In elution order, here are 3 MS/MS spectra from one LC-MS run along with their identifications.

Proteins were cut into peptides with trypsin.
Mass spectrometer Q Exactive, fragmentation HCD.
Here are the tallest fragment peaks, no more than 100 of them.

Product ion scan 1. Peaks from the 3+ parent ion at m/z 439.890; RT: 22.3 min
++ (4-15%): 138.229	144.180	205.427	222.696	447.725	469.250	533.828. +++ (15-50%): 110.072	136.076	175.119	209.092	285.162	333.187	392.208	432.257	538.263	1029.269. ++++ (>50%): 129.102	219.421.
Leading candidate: NKYEVDHVTGR
Match confidence: very strong
Runners-up: n/a
Intensity explained: 41%
Residues the ladder does not order: N1-K2, Y3-E4, V5-D6, T9-G10
Peak identities: 333.19: y(3); 110.07: immonium H; 175.12: y(1); 136.08: immonium Y; 392.21: y(7)^2; 285.16: y(5)^2; 432.26: y(4); 538.26: y(9)^2; 447.73: y(8)-H2O^2

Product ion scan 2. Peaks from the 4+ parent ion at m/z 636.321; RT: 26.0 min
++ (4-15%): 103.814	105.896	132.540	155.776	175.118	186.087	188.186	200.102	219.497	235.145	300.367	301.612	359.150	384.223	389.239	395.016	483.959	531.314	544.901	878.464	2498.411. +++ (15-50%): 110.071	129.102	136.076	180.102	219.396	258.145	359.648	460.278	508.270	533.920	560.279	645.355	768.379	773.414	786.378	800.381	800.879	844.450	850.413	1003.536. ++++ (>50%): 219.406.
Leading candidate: IM[Oxidation]ELHHDKHHAAYVAGANAALEK
Match confidence: strong
Runners-up: n/a
Intensity explained: 42%
Residues the ladder does not order: I1-K8, H9-Y13, G16-A17, L21-K23
Peak identities: 844.45: y(9); 800.88: b(13)^2+i; 110.07: immonium H; 773.41: y(8); 800.38: b(13)^2; 533.92: b(13)^3; 136.08: immonium Y; 508.27: y(15)^3; 645.36: y(6); 460.28: y(4); 258.15: y(2)-H2O; 129.10: y(1)-H2O; 389.24: y(3); 531.31: y(5); 200.10: internal-AGA

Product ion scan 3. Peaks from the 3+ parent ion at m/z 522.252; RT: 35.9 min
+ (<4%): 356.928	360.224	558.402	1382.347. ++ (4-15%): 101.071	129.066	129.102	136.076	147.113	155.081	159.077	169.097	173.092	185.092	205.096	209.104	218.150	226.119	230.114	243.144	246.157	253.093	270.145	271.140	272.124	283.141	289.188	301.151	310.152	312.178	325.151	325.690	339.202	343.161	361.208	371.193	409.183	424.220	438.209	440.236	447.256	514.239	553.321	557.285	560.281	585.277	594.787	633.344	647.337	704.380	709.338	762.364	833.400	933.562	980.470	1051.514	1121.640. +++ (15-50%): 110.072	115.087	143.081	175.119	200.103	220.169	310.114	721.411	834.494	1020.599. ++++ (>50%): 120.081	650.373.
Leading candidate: FGATHAFADAESAAAK
Match confidence: very strong
Runners-up: n/a
Intensity explained: 29%
Residues the ladder does not order: A3-T4, A10-E11
Peak identities: 120.08: immonium F; 110.07: immonium H; 447.26: y(5); 218.15: y(2); 129.10: y(1)-H2O; 147.11: y(1); 980.47: y(10); 709.34: y(15)^2; 585.28: b(6); 289.19: y(3); 833.40: y(9); 647.34: y(7); 301.15: internal-SAAA; 1051.51: y(11); 310.15: internal-ATH; 762.36: y(8); 594.79: y(12)^2; 230.11: internal-GAT; 557.29: a(6); 205.10: b(2); 514.24: b(5); 360.22: y(4)
Probable co-eluting peptide: AAGAATTSVIAPLQHR [z=3] - 143.08: b(2); 175.12: y(1); 200.10: b(3); 271.14: b(4); 312.18: y(2); 440.24: y(3); 553.32: y(4); 650.37: y(5); 721.41: y(6); 834.49: y(7); 933.56: y(8); 1020.60: y(9); 1121.64: y(10)